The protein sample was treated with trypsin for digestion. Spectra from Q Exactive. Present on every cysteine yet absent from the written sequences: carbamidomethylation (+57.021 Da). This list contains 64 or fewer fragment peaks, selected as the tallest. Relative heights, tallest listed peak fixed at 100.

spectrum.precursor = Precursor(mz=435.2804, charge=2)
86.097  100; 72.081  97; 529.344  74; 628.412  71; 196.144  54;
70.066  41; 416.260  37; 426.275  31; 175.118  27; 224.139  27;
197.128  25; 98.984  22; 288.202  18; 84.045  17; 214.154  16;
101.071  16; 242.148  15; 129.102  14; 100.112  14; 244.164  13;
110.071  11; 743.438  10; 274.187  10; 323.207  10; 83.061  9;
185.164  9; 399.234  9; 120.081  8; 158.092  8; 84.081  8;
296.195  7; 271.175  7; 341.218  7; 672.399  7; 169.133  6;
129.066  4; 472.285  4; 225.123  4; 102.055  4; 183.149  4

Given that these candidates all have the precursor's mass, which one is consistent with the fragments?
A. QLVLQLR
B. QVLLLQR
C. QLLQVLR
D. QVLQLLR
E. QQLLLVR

Candidate A: QLVLQLR. Matching b and y ions: 7 for A, 4 for B, 4 for C, 4 for D and 2 for E.

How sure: 0.99
Fragment matches:
- 175.12: y1+
- 288.20: y2+
- 416.26: y3+
- 529.34: y4+
- 628.41: y5+
- 242.15: b2+
- 341.22: b3+
- 158.09: y1-NH3+
- 271.18: y2-NH3+
- 399.23: y3-NH3+
- 224.14: b2-H2O+
- 225.12: b2-NH3+
- 323.21: b3-H2O+
- 101.07: a1+
- 214.15: a2+
- 426.28: prec-H2O++
- 72.08: immonium V
- 84.05: immonium Q-NH3
- 86.10: immonium L/I